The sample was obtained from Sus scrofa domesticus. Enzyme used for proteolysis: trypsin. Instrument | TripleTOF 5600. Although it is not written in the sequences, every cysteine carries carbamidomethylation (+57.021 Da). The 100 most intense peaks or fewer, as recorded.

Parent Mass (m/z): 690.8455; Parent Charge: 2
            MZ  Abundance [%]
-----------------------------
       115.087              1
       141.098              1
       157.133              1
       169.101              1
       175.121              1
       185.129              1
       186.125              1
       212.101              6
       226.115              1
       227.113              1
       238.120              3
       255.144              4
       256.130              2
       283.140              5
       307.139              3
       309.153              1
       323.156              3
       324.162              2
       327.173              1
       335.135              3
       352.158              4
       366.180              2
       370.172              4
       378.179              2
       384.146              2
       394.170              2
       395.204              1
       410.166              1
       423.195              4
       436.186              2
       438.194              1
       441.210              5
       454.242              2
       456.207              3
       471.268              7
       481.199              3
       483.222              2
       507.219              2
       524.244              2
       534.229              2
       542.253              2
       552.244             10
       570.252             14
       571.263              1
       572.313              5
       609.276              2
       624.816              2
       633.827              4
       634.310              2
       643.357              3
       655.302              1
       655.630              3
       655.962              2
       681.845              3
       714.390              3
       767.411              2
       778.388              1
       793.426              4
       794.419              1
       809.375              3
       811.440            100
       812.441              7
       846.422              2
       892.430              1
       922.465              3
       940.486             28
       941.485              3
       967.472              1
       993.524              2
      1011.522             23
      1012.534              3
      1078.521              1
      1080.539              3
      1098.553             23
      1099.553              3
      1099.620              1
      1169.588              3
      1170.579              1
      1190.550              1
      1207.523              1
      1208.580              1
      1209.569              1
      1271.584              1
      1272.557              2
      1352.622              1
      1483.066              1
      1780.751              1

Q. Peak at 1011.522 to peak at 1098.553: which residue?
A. gap=87.031; residue=serine (S); residue mass=87.032

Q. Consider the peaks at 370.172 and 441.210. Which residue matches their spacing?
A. The residue matching the gap of 71.038 is alanine (A), residue mass 71.037.

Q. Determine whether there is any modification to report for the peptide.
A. No, nothing to report.

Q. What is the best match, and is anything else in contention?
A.
#1 GGPASAEPAATPAGAR	confident

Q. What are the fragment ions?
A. 811.440 is y9, 940.486 is y10, 1011.522 is y11, 1098.553 is y12, 570.252 is b7, 552.244 is b7-H2O, 471.268 is y5, 812.441 is y9 isotope, 212.101 is b3, 283.140 is b4, 572.313 is y6, 441.210 is b6, 255.144 is a4, 352.158 is b5-H2O, 423.195 is b6-H2O, 370.172 is b5, 793.426 is y9-H2O, 633.827 is y14^2, 714.390 is y8, 941.485 is y10 isotope, 1099.553 is y12 isotope, 238.120 is int(PAS-H2O), 643.357 is y7, 1169.588 is y13, 456.207 is int(PASAE), 681.845 is parent-H2O^2, 922.465 is y10-H2O, 1080.539 is y12-H2O, 809.375 is b10, 542.253 is a7, 256.130 is int(PAS), 454.242 is y5-NH3, 624.816 is y14-H2O^2, 175.121 is y1, 1078.521 is b13, 794.419 is y9-NH3